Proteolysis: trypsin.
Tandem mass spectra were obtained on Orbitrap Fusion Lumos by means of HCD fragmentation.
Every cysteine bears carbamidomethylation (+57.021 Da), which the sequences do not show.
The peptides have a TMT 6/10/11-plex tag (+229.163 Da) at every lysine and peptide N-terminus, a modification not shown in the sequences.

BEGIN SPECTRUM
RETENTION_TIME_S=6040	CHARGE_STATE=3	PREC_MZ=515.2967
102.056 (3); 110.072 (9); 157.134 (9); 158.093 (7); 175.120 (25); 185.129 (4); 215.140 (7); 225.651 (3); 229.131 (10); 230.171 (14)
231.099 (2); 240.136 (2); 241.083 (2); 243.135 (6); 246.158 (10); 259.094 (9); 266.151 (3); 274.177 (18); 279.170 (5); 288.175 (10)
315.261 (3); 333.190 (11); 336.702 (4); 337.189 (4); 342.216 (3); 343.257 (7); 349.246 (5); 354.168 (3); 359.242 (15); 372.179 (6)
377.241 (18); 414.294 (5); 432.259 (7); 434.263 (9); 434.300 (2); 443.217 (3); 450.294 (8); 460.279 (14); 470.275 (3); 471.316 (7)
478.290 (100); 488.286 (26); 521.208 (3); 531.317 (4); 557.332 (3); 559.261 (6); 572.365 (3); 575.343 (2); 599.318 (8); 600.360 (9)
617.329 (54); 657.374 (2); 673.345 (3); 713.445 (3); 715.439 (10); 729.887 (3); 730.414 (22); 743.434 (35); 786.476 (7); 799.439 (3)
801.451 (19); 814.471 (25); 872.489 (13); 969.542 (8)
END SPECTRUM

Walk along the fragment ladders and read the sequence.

The precursor is at m/z 515.2967, its charge is 3+, and its neutral mass is 1542.868 Da.

y ions, from the C-terminus, starting at water plus a proton (19.018):
y1 175.120: +156.102 = R
y2 246.158: +71.038 = A
y3 359.242: +113.084 = L/I
y4 488.286: +129.044 = E
y5 617.329: +129.043 = E
y6 730.414: +113.085 = L/I
y7 801.451: +71.037 = A
y8 872.489: +71.038 = A
y9 969.542: +97.053 = P
Taking the last y ion from MH+ leaves 574.33 = a gap of unknown composition

In the b series, reading runs from the N-terminus and begins at a proton (1.007):
b1 377.241: +376.234 = F with the terminal +229.16
b2 478.290: +101.049 = T
b3 575.343: +97.053 = P
b5 743.434: +168.091 = a gap (could be A + P, in either order)
b6 814.471: +71.037 = A

Spectrum assigned to FTPPAAIEEIAR (calc. 1542.861 Da). The masses do not tell L from I, so that choice is not read from the ladders.

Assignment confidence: firm, 99%
Ion assignments: {"imm E": 102.056, "internal-AI-CO": 157.134, "y1-NH3": 158.093, "y1": 175.120, "internal-AI": 185.129, "internal-IE-CO": 215.140, "y2-NH3": 229.131, "tag ion": 230.171, "internal-EE-CO": 231.099, "internal-PAA": 240.136, "internal-EE-H2O": 241.083, "internal-IE": 243.135, "y2": 246.158, "internal-EE": 259.094, "internal-PPA": 266.151, "internal-PPAA": 337.189, "y3-NH3": 342.216, "a1": 349.246, "internal-IEE-H2O": 354.168, "y3": 359.242, "internal-IEE": 372.179, "b1": 377.241, "internal-AIEE": 443.217, "a2": 450.294, "b2-H2O": 460.279, "y4-H2O": 470.275, "b2": 478.290, "y4": 488.286, "b3-H2O": 557.332, "b3": 575.343, "y5-H2O": 599.318, "y5": 617.329, "a5": 715.439, "y6": 730.414, "b5": 743.434, "a6": 786.476, "y7": 801.451, "b6": 814.471, "y8": 872.489, "y9": 969.542}